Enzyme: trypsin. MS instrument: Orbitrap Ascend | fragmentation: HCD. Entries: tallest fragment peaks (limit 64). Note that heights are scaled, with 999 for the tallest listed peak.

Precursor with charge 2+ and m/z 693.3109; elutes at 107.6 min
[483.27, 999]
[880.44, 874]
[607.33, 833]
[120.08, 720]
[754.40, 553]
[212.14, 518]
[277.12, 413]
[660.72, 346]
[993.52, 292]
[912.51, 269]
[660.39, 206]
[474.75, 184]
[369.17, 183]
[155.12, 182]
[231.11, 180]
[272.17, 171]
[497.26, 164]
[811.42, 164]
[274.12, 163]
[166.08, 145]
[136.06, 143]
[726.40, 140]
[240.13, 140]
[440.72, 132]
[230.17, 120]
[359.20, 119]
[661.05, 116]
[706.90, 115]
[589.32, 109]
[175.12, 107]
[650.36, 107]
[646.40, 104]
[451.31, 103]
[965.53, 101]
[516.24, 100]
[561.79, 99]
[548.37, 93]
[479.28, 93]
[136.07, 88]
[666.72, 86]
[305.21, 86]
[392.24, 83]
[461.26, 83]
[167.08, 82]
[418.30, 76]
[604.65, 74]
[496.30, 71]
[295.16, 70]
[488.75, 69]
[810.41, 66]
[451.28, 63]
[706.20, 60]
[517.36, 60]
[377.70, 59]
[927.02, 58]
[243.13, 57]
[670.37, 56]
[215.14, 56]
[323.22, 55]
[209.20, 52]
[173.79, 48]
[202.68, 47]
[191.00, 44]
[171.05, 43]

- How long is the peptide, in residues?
  Peptide length = 9 residues.

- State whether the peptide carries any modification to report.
  Yes, the peptide is modified: a TMTpro tag on the N-terminus and phosphorylation on S6.

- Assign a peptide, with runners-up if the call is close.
  #1 (+304.21)-SSQFGS(+79.97)LEF (prob. 99%)

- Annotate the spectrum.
  * 166.08 = y1
* 392.24 = b1
* 479.28 = b2
* 607.33 = b3
* 754.40 = b4
* 811.42 = b5
* 277.12 = y2-H2O
* 461.26 = b2-H2O
* 589.32 = b3-H2O
* 880.44 = b6-H3PO4
* 993.52 = b7-H3PO4
* 451.28 = a2
* 726.40 = a4
* 120.08 = F immonium
* 305.21 = cleaved tag

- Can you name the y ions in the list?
  y1.